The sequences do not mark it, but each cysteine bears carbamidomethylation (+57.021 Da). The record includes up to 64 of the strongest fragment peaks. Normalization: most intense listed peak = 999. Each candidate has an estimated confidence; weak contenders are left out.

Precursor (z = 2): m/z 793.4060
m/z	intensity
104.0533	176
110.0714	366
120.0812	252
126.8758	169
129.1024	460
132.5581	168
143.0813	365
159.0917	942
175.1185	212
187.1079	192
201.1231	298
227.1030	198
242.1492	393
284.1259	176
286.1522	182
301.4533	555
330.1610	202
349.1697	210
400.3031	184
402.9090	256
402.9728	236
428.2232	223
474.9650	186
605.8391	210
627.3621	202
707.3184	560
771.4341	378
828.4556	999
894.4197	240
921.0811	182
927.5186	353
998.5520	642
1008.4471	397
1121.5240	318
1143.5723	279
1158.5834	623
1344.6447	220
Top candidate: (carb)-VVWCAVGPEELRK
How sure: strong
Mods: carbamylation on the N-terminus
Explained intensity: 51%
Residues the ladder does not order: P8-K13
Fragment assignments:
  129.1024 y(1)-H2O
  143.0813 b(1)
  159.0917 W immonium
  227.1030 int PE
  242.1492 b(2)
  286.1522 int VW
  428.2232 b(3)
  771.4341 y(6)
  828.4556 y(7)
  894.4197 b(8)-H2O
  927.5186 y(8)
  998.5520 y(9)
  1158.5834 y(10)
  1344.6447 y(11)

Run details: Sample species: Sus scrofa domesticus. The digest was prepared with trypsin. Data were collected with HCD fragmentation on Q Exactive HF.